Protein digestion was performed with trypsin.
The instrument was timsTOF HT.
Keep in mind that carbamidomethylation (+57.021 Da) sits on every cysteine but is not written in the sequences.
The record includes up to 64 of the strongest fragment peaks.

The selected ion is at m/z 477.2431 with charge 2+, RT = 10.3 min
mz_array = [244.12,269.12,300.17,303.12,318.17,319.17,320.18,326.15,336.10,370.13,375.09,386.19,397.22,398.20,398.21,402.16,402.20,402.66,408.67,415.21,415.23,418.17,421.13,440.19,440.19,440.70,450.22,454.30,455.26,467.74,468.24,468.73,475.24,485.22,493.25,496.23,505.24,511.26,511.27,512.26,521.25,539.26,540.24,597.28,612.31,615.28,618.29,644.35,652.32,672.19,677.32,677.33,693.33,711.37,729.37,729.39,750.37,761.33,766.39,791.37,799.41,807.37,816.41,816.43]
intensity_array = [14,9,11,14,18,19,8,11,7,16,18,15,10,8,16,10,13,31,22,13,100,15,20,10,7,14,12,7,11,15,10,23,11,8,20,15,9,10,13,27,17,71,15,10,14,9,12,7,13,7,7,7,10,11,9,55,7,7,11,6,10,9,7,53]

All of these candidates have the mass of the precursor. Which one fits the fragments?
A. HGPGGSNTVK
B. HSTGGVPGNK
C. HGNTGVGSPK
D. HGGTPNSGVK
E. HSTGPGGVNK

Choice B, HSTGGVPGNK. Counting the matched b and y ions gives 2 for A, 9 for B, 2 for C, 3 for D and 6 for E.

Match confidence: very high
Peak identities:
415.23,y4
539.26,b6
729.39,y8
816.43,y9
468.73,parent-NH3++
318.17,y3
521.25,b6-H2O
398.21,y4-NH3
244.12,y2-NH3
618.29,b7-H2O
326.15,b3
300.17,y3-H2O
711.37,y8-H2O
468.24,parent-H2O++
511.26,a6
397.22,y4-H2O
440.19,b5
693.33,b8
799.41,y9-NH3
269.12,int(PGN)
807.37,b9